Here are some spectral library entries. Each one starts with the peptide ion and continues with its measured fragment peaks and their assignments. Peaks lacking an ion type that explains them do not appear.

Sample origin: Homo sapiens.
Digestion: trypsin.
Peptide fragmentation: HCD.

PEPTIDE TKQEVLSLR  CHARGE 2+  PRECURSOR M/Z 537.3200
158.093 <0.027> y1-NH3;
173.129 <0.019> internal LS-CO;
175.120 <0.150> y1;
201.124 <0.026> internal LS;
212.140 <0.154> b2-H2O;
213.125 <0.039> b2-NH3;
230.115 <0.013> internal QE-CO;
230.151 <0.311> b2;
240.099 <0.037> internal QE-H2O;
258.110 <0.043> internal QE;
271.178 <0.027> y2-NH3;
288.204 <0.037> y2;
339.168 <0.028> internal QEV-H2O;
340.200 <0.052> b3-H2O;
341.183 <0.015> b3-NH3;
357.179 <0.046> internal QEV;
358.211 <0.159> b3;
375.237 <0.150> y3;
413.745 <0.064> y7-H2O(2+);
471.297 <0.030> y4-NH3;
486.798 <0.039> y8(2+);
488.322 <0.240> y4;
528.321 <0.021> p-H2O(2+);
528.813 <0.023> p-NH3(2+);
570.369 <0.013> y5-NH3;
587.390 <0.345> y5;
698.423 <0.061> y6-H2O;
716.433 <0.555> y6;
826.482 <0.160> y7-H2O;
827.470 <0.294> y7-NH3;
844.493 <1.000> y7
ID confidence: firm, 99%